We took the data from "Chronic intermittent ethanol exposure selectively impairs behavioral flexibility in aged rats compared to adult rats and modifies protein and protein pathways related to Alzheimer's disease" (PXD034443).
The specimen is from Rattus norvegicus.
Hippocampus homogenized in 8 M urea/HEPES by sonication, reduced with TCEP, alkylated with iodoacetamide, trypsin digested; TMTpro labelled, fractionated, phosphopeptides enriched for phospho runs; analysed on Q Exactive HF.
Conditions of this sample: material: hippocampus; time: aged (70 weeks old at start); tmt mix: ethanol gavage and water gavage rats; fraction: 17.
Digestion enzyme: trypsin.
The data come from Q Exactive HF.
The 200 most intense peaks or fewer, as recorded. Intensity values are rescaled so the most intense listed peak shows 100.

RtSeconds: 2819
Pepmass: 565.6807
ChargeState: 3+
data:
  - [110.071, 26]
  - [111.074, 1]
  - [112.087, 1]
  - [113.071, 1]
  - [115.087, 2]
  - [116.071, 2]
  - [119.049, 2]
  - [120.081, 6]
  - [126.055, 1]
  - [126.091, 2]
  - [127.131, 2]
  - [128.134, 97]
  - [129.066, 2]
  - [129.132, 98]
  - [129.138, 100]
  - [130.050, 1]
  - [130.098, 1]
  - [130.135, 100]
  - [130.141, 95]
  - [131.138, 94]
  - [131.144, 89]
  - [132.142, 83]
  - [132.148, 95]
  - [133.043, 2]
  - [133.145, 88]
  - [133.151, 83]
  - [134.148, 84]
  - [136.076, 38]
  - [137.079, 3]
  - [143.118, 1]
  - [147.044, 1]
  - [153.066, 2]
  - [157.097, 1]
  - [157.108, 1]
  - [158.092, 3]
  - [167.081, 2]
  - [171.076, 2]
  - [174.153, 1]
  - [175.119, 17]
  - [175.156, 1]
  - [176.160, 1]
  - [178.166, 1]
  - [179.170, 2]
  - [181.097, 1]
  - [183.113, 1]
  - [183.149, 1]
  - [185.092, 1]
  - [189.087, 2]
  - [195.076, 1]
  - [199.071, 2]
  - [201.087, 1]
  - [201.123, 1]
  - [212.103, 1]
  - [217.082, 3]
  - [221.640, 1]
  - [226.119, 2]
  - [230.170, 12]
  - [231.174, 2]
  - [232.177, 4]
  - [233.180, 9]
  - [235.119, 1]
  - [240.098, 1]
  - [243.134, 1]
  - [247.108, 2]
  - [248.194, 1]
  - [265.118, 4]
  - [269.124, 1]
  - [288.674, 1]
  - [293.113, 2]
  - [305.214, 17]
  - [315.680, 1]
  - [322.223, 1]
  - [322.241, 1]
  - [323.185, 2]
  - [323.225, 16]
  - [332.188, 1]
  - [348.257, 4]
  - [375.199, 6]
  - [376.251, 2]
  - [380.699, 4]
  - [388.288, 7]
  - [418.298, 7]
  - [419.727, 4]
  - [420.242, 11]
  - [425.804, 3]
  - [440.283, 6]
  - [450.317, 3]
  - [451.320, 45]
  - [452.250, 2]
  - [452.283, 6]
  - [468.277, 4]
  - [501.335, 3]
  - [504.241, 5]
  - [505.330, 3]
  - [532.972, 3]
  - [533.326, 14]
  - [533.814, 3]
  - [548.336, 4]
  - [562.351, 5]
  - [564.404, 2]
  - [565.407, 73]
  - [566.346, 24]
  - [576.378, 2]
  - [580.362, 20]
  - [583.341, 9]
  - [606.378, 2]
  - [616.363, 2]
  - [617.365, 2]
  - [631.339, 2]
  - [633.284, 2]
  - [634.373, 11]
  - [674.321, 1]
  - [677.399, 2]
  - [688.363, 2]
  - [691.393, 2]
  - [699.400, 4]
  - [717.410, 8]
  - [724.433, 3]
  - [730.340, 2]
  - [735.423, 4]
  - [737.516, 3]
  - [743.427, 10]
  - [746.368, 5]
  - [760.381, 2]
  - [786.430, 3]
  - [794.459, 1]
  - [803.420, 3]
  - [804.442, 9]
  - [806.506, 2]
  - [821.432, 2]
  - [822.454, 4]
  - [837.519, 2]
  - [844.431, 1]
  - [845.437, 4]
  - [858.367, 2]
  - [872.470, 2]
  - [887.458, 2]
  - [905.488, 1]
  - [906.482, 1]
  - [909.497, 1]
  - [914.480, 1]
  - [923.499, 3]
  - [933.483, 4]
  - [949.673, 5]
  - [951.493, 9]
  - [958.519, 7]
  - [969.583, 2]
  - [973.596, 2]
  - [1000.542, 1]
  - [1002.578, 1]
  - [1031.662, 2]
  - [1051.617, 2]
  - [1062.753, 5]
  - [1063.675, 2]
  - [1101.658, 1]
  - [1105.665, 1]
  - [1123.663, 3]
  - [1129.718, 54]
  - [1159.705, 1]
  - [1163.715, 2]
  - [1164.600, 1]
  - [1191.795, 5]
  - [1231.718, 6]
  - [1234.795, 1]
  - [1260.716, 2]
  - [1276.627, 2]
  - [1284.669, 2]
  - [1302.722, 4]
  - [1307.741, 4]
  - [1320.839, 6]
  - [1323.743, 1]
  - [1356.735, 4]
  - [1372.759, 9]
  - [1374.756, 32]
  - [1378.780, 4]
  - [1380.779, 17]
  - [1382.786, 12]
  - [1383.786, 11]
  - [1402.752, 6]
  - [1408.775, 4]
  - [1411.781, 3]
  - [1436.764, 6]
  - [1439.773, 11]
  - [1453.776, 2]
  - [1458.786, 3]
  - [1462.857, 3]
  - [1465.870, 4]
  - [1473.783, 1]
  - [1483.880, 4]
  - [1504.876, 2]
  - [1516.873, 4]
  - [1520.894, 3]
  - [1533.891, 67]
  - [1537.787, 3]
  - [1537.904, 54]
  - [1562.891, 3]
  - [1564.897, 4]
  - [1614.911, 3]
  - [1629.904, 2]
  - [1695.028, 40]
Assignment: (+304.21)-K(+304.21)LVIEEAER
Match confidence: highly likely
Alternative assignments: nothing close
PTMs: a TMTpro tag on the N-terminus and a TMTpro tag on K1
From protein: T-complex protein 1 subunit delta (Cct4, Q7TPB1)
Protein's organism: Rattus norvegicus
Observed mass: 1694.020 Da
Ion assignments:
mz,ion
112.087,Imm-R-NH3
127.131,reporter ion
128.134,reporter ion
129.132,reporter ion
129.138,reporter ion
130.135,reporter ion
130.141,reporter ion
131.138,reporter ion
131.144,reporter ion
132.142,reporter ion
132.148,reporter ion
133.145,reporter ion
133.151,reporter ion
134.148,reporter ion
157.108,y1-H2O
158.092,y1-NH3
175.119,y1
305.214,intact tag
375.199,y3
425.804,b2^2
504.241,y4
633.284,y5
737.516,b1
746.368,y6
845.437,y7
949.673,b3
958.519,y8
1062.753,b4
1191.795,b5
1320.839,b6
1695.028,precursor